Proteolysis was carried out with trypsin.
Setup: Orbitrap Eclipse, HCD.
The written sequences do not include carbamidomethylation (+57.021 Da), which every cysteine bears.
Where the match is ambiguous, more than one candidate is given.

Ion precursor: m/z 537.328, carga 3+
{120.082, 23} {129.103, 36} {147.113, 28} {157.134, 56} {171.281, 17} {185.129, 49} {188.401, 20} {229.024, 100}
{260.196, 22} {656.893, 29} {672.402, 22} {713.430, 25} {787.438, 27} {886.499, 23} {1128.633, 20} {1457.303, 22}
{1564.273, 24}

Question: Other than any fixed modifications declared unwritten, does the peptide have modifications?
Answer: No, none.

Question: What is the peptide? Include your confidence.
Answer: IALALNKVDGANVALK, probability 99%

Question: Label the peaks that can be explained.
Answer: y1-H2O = 129.10, y1 = 147.11, a2 = 157.13, b2 = 185.13, y2 = 260.20, y13^2 = 656.89, y7 = 672.40, y14^2 = 713.43, y8 = 787.44, y9 = 886.50, y11 = 1128.63